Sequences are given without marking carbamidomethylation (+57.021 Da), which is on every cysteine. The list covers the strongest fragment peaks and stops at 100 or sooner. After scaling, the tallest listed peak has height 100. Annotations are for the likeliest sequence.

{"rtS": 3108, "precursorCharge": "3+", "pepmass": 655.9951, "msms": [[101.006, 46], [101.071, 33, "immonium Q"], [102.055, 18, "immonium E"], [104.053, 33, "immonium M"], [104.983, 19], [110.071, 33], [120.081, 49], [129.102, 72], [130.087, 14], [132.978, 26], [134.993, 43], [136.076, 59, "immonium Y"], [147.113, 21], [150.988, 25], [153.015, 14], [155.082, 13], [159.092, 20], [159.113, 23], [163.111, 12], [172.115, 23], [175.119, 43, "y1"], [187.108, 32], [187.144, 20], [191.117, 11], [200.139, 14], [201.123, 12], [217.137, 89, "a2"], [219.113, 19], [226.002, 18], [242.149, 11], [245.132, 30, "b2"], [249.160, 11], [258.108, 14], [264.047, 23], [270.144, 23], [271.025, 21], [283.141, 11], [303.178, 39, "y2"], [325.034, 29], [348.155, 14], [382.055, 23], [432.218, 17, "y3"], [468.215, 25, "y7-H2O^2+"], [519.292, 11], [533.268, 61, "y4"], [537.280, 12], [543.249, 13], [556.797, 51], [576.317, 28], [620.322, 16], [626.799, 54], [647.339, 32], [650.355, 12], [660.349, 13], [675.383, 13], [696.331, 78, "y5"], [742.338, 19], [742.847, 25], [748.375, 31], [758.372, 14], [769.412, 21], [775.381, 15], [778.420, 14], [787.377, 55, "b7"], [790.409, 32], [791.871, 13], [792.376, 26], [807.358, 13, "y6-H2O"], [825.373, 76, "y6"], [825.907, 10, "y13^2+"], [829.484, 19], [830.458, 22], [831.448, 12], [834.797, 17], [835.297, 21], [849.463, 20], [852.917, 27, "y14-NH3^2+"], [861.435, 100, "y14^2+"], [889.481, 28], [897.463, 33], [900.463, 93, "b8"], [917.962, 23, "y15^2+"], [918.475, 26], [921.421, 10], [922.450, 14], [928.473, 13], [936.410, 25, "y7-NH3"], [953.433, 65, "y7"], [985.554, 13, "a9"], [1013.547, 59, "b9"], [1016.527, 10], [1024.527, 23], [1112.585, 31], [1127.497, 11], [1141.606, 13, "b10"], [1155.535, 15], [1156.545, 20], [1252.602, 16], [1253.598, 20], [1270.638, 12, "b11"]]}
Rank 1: MLAAREDLLQEYTEQR
Estimated confidence: 99%
Other candidates: none close
Mass error: +0.5 ppm | Intensity explained: 41% | Bond coverage: 12 of 15 | Source protein: Supervillin (SVIL, O95425) | Order not fixed by the main ion series: A4-D7

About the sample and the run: This one is from Homo sapiens. Recorded for this sample: run type: fraction series; material: ureter tissue; clinical group: healthy; extract: whole tissue protein extract, OFFGel isoelectric focusing prefractionation, tryptic digest; method: Q Exactive, 120 min reversed-phase gradient, DDA; fraction: OFFGel fraction 7. Protease: trypsin. Method used for fragmentation: HCD.